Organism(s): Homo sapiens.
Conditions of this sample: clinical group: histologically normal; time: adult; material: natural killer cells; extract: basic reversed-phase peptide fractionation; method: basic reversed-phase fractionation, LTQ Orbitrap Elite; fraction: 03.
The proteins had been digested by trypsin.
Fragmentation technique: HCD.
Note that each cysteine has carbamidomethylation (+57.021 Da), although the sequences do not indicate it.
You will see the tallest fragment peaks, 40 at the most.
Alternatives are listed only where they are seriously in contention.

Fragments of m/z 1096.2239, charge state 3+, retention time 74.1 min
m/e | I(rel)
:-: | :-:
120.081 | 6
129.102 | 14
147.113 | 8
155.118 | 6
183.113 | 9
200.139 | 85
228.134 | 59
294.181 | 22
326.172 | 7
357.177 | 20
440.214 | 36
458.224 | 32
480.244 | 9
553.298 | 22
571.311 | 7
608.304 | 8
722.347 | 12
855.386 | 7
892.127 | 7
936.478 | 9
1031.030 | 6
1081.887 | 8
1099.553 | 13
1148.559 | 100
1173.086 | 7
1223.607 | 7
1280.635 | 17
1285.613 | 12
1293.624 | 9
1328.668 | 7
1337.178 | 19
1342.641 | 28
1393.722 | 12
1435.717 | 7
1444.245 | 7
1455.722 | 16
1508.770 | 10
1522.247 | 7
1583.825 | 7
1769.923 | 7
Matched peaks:
147.113: y1 +K
294.181: y2 +F
480.244: y4 +GE
608.304: y5 +Q
722.347: y6 +N
936.478: y8 +TL
1148.559: y10 +PD
1285.613: y11 +H
1342.641: y12 +G
1455.722: y13 +L
1583.825: y14 +K
1769.923: y16 +SV
1031.030: y18(2+) +QY
1099.553: y19(2+) +H
1173.086: y20(2+) +F
1223.607: y21(2+) +T
1280.635: y22(2+) +N
1337.178: y23(2+) +I
1393.722: y24(2+) +I
1444.245: y25(2+) +T
1508.770: y26(2+) +E
129.102: y1-18
1328.668: y23-17(2+)
1435.717: y25-17(2+)
200.139: internal-IN-28
228.134: internal-IN
120.081: F immonium
Putative peptide: [Carbamyl]-NIETIINTFHQYSVKLGHPDTLNQGEFK (99%)
Elemental formula: C147H224N40O46 | Calculated mass: 3285.6418 Da | Precursor error: +2.4 ppm | Explained intensity: 74% | Bond coverage: 21 of 27 | Species: Homo sapiens